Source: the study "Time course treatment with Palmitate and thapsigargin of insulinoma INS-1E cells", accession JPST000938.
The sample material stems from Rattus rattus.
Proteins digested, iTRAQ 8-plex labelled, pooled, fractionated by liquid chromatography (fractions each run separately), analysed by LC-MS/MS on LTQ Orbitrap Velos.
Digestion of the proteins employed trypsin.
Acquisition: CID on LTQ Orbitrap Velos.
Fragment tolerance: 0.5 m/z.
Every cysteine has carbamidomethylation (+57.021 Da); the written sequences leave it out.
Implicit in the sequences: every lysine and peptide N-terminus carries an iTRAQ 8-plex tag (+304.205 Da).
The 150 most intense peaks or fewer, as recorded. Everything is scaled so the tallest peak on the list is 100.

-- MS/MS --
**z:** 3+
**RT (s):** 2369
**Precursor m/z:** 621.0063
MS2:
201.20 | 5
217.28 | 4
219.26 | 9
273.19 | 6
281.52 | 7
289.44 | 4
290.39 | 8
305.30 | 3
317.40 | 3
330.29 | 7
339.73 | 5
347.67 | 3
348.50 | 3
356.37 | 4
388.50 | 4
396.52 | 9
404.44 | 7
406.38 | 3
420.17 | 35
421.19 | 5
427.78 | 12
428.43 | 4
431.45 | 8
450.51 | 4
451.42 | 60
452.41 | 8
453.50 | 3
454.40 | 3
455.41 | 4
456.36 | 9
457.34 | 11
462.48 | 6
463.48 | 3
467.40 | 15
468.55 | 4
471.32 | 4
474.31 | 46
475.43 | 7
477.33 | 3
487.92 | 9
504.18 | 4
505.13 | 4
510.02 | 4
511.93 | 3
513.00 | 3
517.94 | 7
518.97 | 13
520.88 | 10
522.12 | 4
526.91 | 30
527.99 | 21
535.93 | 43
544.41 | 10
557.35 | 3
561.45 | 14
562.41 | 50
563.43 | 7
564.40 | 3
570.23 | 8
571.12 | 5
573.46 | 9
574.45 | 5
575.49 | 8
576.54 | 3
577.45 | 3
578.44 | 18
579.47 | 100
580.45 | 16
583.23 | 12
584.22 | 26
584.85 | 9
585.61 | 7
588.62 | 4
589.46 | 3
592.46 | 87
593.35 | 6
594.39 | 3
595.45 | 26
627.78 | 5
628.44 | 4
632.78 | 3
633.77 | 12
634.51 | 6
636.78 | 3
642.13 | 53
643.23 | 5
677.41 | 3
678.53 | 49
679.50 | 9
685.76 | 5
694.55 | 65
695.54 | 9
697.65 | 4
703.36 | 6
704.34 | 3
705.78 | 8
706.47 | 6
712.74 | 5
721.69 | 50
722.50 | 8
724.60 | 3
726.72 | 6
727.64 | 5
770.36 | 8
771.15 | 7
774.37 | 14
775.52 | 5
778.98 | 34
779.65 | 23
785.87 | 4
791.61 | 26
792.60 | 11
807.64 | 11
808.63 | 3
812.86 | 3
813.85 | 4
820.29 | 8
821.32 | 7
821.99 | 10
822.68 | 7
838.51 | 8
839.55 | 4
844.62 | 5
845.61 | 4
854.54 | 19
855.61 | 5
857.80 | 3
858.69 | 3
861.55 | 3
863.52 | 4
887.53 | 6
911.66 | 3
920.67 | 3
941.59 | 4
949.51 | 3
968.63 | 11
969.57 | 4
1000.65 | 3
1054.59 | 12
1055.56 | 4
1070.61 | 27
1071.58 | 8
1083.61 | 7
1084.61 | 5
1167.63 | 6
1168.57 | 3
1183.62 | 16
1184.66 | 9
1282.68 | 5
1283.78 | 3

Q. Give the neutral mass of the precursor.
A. 1859.997 Da. Working: subtract the proton mass 1.00728 from the m/z, then multiply by 3.

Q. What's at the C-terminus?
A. K, lysine.

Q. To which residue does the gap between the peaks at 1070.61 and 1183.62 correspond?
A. The distance between the peaks is 113.01, which fits the residue mass of leucine or isoleucine (L/I), 113.08.

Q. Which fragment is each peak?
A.
451.42,y1
579.47,y2
290.39,y2^2+
678.53,y3
791.61,y4
396.52,y4^2+
721.69,y10^2+
694.55,b4
1070.61,b7
535.93,b7^2+
1183.62,b8
592.46,b8^2+
1282.68,b9
642.13,b9^2+
561.45,y2-H2O
562.41,y2-NH3
575.49,y7-H2O^2+
677.41,b4-NH3
526.91,b7-H2O^2+
452.41,y1 M+1
563.43,y2-NH3 M+1
580.45,y2 M+1
679.50,y3 M+1
695.54,b4 M+1
792.60,y4 M+1
1071.58,b7 M+1
1184.66,b8 M+1
1283.78,b9 M+1

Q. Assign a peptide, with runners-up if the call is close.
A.
1) NMGSW[+31.9898]ASLVQK: good, 90%

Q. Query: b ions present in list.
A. b4, b7, b8 and b9.

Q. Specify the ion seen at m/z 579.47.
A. The peak at m/z 579.47 comes from y2, that is, the last 2 residues (QK), charge 1+.